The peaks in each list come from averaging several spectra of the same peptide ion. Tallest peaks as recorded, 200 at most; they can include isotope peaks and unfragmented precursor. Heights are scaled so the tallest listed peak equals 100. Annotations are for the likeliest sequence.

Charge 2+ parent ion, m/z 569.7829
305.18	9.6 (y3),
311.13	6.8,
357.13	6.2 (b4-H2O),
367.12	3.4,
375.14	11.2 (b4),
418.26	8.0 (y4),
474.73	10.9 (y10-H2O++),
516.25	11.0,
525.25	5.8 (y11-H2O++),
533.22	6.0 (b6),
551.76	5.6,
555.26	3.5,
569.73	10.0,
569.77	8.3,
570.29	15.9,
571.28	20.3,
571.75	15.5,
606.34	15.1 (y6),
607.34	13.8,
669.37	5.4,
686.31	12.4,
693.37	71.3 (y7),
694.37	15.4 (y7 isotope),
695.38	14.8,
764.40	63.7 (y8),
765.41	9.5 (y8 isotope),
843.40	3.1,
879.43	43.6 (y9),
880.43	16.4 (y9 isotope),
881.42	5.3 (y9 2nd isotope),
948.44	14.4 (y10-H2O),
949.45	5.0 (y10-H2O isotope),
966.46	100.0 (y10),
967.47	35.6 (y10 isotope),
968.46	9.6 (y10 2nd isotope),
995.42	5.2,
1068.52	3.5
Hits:
1) ATSDASSTLGTK | 99%
Modified residues: none | Formula: C45H79N13O21 | Bond coverage: 7 of 11 | Stretches of unproven order: A1-T2, S7-T8, G10-K12

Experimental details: Origin (species): Zea mays. MS2 fragmentation method: CID.